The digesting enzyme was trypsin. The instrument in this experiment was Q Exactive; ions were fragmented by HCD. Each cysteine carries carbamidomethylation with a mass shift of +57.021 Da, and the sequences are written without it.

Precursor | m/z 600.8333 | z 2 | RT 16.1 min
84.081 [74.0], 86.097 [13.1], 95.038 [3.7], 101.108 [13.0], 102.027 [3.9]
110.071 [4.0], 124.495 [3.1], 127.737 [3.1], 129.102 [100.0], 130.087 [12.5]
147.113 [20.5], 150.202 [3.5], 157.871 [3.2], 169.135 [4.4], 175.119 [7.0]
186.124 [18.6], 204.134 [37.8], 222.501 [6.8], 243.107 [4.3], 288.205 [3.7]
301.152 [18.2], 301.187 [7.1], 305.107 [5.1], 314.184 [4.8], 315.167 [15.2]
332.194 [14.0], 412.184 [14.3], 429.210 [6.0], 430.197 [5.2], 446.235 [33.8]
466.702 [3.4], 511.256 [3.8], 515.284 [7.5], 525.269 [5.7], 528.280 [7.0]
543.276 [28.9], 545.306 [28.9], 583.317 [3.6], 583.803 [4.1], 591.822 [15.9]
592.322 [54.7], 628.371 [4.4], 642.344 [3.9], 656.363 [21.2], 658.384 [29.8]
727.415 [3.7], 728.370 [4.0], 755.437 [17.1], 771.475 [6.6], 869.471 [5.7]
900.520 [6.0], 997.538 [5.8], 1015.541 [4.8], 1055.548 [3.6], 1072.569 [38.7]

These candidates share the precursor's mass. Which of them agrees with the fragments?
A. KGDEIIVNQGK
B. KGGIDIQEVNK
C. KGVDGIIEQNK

A fits best. Matches among the b and y ions: 18 for A, 4 for B and 4 for C.

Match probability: 99%
Explained peaks:
mz,ion
84.08,K-NH3 immonium
86.10,L/I immonium
101.11,a1
129.10,y1-H2O
130.09,y1-NH3
147.11,y1
186.12,b2
204.13,y2
243.11,int. NQ
301.15,b3
314.18,y3-H2O
315.17,y3-NH3
332.19,y3
412.18,b4-H2O
429.21,y4-NH3
430.20,b4
446.24,y4
515.28,a5
525.27,b5-H2O
528.28,y5-NH3
543.28,b5
545.31,y5
591.82,precursor-H2O++
592.32,precursor-NH3++
628.37,a6
656.36,b6
658.38,y6
755.44,b7
771.48,y7
869.47,b8
900.52,y8
997.54,b9
1015.54,y9
1055.55,y10-NH3
1072.57,y10